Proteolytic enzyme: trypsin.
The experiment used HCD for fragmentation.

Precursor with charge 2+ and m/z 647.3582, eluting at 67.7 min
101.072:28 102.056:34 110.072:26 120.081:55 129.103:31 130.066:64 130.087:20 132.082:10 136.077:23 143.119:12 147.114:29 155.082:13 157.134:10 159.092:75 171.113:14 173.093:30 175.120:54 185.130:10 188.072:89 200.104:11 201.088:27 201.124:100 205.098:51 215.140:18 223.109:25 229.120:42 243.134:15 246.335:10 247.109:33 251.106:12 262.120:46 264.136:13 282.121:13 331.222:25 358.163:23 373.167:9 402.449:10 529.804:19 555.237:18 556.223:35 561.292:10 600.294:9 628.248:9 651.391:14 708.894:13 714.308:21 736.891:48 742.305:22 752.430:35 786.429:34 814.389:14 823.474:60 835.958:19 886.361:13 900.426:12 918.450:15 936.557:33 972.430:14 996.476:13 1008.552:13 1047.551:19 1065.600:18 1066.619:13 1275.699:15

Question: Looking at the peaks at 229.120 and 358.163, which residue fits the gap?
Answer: Gap 129.043: glutamate (E), residue mass 129.043.

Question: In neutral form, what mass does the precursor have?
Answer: With 1.00728 as the proton mass, (m/z − 1.00728) × 2 = 1292.702 Da.

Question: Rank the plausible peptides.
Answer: DIELATSYLIR
Match probability: 99%

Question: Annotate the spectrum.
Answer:
102.056: E immonium
136.077: Y immonium
175.120: y1
201.124: a2
229.120: b2
358.163: b3
651.391: y5
752.430: y6
823.474: y7
936.557: y8
1065.600: y9

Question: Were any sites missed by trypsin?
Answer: No site was missed.

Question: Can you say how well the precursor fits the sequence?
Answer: Theoretical m/z = 647.3561, thus error = +3.3 ppm.

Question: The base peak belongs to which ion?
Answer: The ion a2 gives the peak at m/z 201.124; it corresponds to the first 2 residues (DI), charge 1+, minus CO.